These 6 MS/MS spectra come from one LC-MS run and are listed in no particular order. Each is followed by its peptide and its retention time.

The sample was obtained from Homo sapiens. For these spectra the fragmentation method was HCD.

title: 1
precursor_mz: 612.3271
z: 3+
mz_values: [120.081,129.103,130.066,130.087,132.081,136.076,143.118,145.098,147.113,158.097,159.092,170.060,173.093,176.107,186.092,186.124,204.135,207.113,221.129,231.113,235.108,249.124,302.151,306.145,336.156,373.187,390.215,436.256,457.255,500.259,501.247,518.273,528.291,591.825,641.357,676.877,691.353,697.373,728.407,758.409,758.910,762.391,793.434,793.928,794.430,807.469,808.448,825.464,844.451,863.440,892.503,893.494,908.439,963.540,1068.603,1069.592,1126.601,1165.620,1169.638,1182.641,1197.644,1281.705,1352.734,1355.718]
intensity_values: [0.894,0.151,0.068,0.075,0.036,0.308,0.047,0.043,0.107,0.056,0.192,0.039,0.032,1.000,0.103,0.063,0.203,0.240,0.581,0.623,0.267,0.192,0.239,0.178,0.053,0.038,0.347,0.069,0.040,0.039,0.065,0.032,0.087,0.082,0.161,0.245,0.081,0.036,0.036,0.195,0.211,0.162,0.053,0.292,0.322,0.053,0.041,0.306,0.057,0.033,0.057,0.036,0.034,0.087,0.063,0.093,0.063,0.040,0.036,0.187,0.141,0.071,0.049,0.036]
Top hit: FTAYAVNSRPPLQWGK
ID confidence: high, 99%
Assignments: F immonium at 120.08 | b2-18 at 231.11 | a2 at 221.13 | y3 at 390.22 | y14(2+)+i at 794.43 | Y immonium at 136.08 | y7 at 825.46 | y14(2+) at 793.93 | internal AY at 235.11 | y12(2+) at 676.88 | internal AY-28 at 207.11 | b3-18 at 302.15 | y13(2+)+i at 758.91 | y2 at 204.14 | y13(2+) at 758.41 | W immonium at 159.09 | b2 at 249.12 | y10 at 1182.64 | internal AYA at 306.15 | y11(2+) at 641.36 | y1-18 at 129.10 | y1 at 147.11 | y10(2+) at 591.83 | y1-17 at 130.09 | y11 at 1281.71 | internal PPLQ at 436.26 | y4-17 at 501.25 | y2-18 at 186.12 | y9 at 1068.60 | y15(2+) at 844.45 | internal TAY at 336.16 | internal TA-28 at 145.10 | internal VNSR at 457.26 | y10-17 at 1165.62 | y4-18 at 500.26 | y3-17 at 373.19 | y6 at 728.41 | y4 at 518.27 | internal TA at 173.09
tR = 43.3 min

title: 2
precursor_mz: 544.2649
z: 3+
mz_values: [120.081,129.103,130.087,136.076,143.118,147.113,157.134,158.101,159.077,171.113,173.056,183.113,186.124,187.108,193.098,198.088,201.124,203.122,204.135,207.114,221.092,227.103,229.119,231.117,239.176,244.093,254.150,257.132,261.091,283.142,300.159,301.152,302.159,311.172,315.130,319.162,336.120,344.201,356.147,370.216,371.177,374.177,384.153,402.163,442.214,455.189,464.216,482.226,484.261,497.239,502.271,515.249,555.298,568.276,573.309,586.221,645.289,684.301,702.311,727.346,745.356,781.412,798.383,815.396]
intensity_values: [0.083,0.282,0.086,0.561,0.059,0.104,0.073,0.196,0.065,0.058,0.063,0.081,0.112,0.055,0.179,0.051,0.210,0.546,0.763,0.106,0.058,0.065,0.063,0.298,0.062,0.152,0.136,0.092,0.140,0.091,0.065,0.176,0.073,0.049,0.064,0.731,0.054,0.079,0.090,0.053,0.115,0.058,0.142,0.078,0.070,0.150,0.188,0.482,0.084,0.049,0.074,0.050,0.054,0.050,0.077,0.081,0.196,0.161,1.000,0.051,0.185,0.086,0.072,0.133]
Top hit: MVLSAAGDALGYYN(+0.98)GK
ID confidence: high, 99%
Assignments: y6 at 702.31 | y2 at 204.14 | y3 at 319.16 | Y immonium at 136.08 | a2 at 203.12 | y4 at 482.23 | b2 at 231.12 | y1-18 at 129.10 | internal LS at 201.12 | y5 at 645.29 | y4-18 at 464.22 | b8 at 745.36 | internal GY-28 at 193.10 | y3-18 at 301.15 | internal AGD at 244.09 | internal GYY at 384.15 | y7 at 815.40 | y2-18 at 186.12 | y1 at 147.11 | y1-17 at 130.09 | b5-18 at 484.26 | internal LS-18 at 183.11 | b3 at 344.20 | b6 at 573.31 | b5 at 502.27 | b9-18 at 798.38 | internal SA at 159.08 | internal AAGD at 315.13 | internal GD at 173.06 | internal LG-28 at 143.12 | internal GY at 221.09 | internal LG at 171.11 | y2-17 at 187.11 | b6-18 at 555.30 | internal YN(+0.98)G at 336.12 | b8-18 at 727.35 | internal LGYY at 497.24
tR = 44.8 min

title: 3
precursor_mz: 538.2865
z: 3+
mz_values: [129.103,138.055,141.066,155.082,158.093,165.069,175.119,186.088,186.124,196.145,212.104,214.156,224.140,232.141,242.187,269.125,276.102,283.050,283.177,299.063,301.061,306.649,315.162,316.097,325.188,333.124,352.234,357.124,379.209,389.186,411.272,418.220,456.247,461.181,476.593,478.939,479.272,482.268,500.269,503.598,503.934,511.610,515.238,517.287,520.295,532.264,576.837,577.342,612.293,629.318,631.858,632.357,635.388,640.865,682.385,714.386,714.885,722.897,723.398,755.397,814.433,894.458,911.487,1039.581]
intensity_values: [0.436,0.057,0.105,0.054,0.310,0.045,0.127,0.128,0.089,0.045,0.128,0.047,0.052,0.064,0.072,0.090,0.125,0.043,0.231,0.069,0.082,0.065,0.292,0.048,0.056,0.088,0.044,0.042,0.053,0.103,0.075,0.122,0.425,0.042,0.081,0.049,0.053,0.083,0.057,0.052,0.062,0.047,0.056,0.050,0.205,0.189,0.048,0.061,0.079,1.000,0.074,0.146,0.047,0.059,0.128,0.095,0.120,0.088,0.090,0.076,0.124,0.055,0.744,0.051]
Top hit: NAM(+15.99)QLKPGKPNGWR
ID confidence: high, 99%
Assignments: y5 at 629.32 | y8 at 911.49 | y8(2+) at 456.25 | a2 at 158.09 | y5(2+) at 315.16 | internal KPG at 283.18 | y9(2+) at 520.30 | y4 at 532.26 | y11-17(2+) at 632.36 | b2 at 186.09 | y12-64(2+) at 682.39 | internal PN at 212.10 | y1 at 175.12 | internal M(+15.99)Q at 276.10 | y7 at 814.43 | y3 at 418.22 | y12(2+)+i at 714.89 | internal M(+15.99)QL at 389.19 | y12(2+) at 714.39 | b3-64 at 269.13 | internal GK at 186.12 | b3 at 333.12 | y12(3+) at 476.59 | y5-17 at 612.29 | internal KPGK at 411.27 | internal LK at 242.19 | y5-17(2+) at 306.65 | y10(2+)+i at 577.34 | y11(2+) at 640.87 | y13(3+) at 500.27 | y4-17 at 515.24 | y8-17 at 894.46 | internal PG at 155.08 | y6(2+) at 379.21 | y9 at 1039.58 | y10(2+) at 576.84 | b3-17 at 316.10 | b4 at 461.18
tR = 26.1 min

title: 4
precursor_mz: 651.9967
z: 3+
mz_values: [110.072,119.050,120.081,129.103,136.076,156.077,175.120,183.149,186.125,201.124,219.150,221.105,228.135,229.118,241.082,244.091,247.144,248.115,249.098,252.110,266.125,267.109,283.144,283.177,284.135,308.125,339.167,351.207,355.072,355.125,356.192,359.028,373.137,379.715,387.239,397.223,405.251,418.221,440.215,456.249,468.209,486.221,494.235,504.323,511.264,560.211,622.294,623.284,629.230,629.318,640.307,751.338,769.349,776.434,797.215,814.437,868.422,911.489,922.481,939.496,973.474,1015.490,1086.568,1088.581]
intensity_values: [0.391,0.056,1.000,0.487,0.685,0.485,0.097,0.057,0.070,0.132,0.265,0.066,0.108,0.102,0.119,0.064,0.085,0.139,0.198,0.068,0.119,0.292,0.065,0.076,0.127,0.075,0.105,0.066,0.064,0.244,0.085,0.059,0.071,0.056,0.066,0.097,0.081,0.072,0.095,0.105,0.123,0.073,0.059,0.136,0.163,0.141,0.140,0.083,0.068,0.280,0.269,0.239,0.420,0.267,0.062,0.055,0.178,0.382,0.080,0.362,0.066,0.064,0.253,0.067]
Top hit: KYIVQSGYFVEENLQH
ID confidence: high, 99%
Assignments: F immonium at 120.08 | Y immonium at 136.08 | y1 at 156.08 | y6 at 769.35 | H immonium at 110.07 | b8 at 939.50 | y2-17 at 267.11 | y5 at 640.31 | b7 at 776.43 | internal FV-28 at 219.15 | b9 at 1086.57 | internal EEN-18 at 355.13 | y6-18 at 751.34 | y7 at 868.42 | y4 at 511.26 | y5-18 at 622.29 | b4 at 504.32 | internal VE-28 at 201.12 | y2 at 284.14 | y2-18 at 266.13 | internal VQ at 228.14 | internal VE at 229.12 | y3 at 397.22 | internal FV at 247.14 | internal NLQ at 356.19 | y5-17 at 623.28 | b3 at 405.25 | b8-17 at 922.48 | internal SGY at 308.13 | internal EENL at 486.22 | internal EEN at 373.14 | b6-18(2+) at 351.21 | b3-18 at 387.24 | internal EN at 244.09 | y8 at 1015.49 | y4-17 at 494.24 | b7-18(2+) at 379.72
tR = 42.4 min

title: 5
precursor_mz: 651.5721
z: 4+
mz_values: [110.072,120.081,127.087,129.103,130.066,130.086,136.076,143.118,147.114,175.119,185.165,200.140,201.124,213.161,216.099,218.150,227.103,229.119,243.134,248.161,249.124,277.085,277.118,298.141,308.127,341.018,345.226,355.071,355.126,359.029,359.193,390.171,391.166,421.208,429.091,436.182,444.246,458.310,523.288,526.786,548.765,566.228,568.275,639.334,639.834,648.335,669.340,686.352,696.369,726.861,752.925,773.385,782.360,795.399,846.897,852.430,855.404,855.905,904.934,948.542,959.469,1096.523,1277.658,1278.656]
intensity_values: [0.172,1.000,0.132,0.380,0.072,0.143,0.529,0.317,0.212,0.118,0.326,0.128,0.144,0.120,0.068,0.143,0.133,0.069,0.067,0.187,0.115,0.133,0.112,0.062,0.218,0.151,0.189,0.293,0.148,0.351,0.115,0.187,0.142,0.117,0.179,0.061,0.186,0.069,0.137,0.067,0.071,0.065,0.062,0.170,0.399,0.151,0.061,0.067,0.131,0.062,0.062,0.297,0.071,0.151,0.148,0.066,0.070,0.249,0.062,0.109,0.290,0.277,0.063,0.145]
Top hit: IVQSGYFVEENLQHWSYFQTK
ID confidence: high, 99%
Assignments: F immonium at 120.08 | Y immonium at 136.08 | y1-18 at 129.10 | a2 at 185.17 | y6 at 773.39 | y7 at 959.47 | y8 at 1096.52 | internal SGY at 308.13 | y1 at 147.11 | y2 at 248.16 | H immonium at 110.07 | b7 at 795.40 | b6 at 648.34 | y13-17(2+) at 846.90 | internal VE-28 at 201.12 | y1-17 at 130.09 | y4 at 523.29 | b2 at 213.16 | y3-17 at 359.19 | y12-17(2+) at 782.36 | y8(2+) at 548.77 | y13(2+) at 855.40 | internal VE at 229.12 | internal QS at 216.10 | y5 at 686.35 | y14(2+) at 904.93 | internal QSGY at 436.18 | y10(2+) at 669.34
tR = 54.7 min

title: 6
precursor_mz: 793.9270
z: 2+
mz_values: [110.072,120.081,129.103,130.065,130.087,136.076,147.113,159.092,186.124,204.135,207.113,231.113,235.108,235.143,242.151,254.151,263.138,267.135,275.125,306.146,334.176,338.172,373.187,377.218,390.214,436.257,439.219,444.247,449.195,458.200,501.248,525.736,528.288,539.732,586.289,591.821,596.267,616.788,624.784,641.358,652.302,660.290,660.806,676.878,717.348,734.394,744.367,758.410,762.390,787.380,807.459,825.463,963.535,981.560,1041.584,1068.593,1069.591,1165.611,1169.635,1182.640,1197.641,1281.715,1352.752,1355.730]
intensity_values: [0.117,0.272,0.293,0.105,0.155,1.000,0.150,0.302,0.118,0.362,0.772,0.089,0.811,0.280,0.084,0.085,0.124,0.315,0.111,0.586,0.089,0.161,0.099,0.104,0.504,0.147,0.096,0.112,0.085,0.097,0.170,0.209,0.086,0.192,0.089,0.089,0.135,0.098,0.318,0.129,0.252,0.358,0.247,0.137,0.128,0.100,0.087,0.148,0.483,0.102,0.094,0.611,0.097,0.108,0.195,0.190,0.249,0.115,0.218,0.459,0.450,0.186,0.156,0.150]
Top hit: AYAVNSRPPLQWGK
ID confidence: high, 99%
Assignments: Y immonium at 136.08 | b2 at 235.11 | a2 at 207.11 | y7 at 825.46 | b3 at 306.15 | y3 at 390.21 | b7 at 762.39 | y10 at 1182.64 | b11 at 1197.64 | y2 at 204.14 | W immonium at 159.09 | y1-18 at 129.10 | b10 at 1069.59 | a10 at 1041.58 | y9 at 1068.59 | y11 at 1281.72 | b5-18 at 501.25 | y12 at 1352.75 | y1-17 at 130.09 | y1 at 147.11 | y13(2+) at 758.41 | internal PPLQ at 436.26 | y12(2+) at 676.88 | y11(2+) at 641.36 | y2-18 at 186.12 | y10-17 at 1165.61 | y8 at 981.56 | a7 at 734.39 | y3-17 at 373.19 | y10(2+) at 591.82 | internal YAV at 334.18 | internal LQ at 242.15
tR = 60.4 min